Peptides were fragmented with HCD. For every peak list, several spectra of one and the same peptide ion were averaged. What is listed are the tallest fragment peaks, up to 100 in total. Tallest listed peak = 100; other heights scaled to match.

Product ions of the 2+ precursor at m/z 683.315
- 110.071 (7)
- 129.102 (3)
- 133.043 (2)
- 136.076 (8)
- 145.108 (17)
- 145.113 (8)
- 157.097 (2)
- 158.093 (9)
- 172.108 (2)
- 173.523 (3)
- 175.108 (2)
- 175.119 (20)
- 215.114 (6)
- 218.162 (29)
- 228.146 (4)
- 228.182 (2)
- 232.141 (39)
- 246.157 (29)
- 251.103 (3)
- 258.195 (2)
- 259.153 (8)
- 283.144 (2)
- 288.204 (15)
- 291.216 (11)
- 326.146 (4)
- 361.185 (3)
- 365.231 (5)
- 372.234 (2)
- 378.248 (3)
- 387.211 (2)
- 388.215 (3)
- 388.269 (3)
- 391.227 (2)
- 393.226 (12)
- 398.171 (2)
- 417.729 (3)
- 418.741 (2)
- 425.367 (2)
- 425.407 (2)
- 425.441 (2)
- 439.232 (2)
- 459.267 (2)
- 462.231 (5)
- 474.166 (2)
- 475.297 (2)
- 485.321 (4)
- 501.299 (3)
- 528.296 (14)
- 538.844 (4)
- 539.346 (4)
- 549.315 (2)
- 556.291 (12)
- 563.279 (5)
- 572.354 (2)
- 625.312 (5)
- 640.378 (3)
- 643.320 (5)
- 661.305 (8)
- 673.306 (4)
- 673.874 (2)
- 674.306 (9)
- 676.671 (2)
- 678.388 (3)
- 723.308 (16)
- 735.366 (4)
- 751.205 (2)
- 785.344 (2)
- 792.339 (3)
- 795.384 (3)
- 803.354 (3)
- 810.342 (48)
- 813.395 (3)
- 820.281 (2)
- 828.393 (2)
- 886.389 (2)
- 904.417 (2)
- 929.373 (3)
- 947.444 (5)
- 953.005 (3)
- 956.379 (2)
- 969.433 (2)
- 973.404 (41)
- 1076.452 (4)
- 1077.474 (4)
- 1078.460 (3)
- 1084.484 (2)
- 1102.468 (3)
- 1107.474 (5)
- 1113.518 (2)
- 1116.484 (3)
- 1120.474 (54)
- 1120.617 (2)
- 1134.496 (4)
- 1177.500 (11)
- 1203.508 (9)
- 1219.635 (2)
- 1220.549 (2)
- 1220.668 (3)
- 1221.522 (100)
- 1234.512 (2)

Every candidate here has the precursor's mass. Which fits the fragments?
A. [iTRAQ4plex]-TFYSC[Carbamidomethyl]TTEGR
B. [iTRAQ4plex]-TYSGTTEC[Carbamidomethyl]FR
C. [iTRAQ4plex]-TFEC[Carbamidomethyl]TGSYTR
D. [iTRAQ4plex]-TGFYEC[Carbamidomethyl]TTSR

Candidate A, [iTRAQ4plex]-TFYSC[Carbamidomethyl]TTEGR. b and y ions with a match: 15 for A, 3 for B, 6 for C and 3 for D.

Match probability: 99%
Fragment annotation: [(175.119, "y1"), (232.141, "y2"), (361.185, "y3"), (462.231, "y4"), (563.279, "y5"), (723.308, "y6"), (810.342, "y7"), (973.404, "y8"), (1120.474, "y9"), (246.157, "b1"), (393.226, "b2"), (556.291, "b3"), (643.320, "b4"), (803.354, "b5"), (1134.496, "b8"), (158.093, "y1-NH3"), (215.114, "y2-NH3"), (792.339, "y7-H2O"), (956.379, "y8-NH3"), (1102.468, "y9-H2O"), (625.312, "b4-H2O"), (785.344, "b5-H2O"), (886.389, "b6-H2O"), (1116.484, "b8-H2O"), (218.162, "a1"), (365.231, "a2"), (528.296, "a3"), (674.306, "precursor-H2O++"), (251.103, "int(YS)"), (398.171, "int(FYS)"), (133.043, "imm. C(cam)"), (136.076, "imm. Y"), (145.108, "cleaved tag")]